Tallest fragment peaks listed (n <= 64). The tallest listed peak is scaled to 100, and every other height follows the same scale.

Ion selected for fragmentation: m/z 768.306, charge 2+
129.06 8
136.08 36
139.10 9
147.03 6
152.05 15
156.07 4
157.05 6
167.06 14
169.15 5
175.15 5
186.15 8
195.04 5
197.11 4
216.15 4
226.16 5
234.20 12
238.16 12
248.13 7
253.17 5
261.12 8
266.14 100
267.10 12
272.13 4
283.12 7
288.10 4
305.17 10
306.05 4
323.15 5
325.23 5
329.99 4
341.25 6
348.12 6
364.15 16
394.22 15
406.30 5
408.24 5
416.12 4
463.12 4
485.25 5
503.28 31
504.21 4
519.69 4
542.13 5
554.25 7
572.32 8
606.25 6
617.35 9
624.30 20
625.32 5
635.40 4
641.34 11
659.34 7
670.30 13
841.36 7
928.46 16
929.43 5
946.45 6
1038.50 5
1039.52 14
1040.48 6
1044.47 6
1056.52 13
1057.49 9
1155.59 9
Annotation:
- 147.03: y1
- 234.20: y2
- 305.17: y3
- 406.30: y4
- 503.28: y5
- 670.30: y6
- 1044.47: y10
- 364.15: b3
- 129.06: y1-H2O
- 216.15: y2-H2O
- 288.10: y3-NH3
- 485.25: y5-H2O
- 572.32: y6-H3PO4
- 659.34: y7-H3PO4
- 946.45: y10-H3PO4
- 167.06: b2-H3PO4
- 266.14: b3-H3PO4
- 394.22: b4-H3PO4
- 504.21: y5 M+1
Likeliest peptide: S(+79.97)PVQSAESS(+79.97)PTASK
Estimated confidence: 98%
PTMs: phosphorylation on S1 and phosphorylation on S9
Elemental formula: C56H96N16O30P2
Monoisotopic mass: 1534.5953 Da
Bond coverage: 8 of 13
Stretches of unproven order: S1-V3, S5-S8

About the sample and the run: The origin of the sample is Mus musculus. The instrument was Orbitrap Fusion Lumos. Fragment m/z values are accurate only to about 0.5.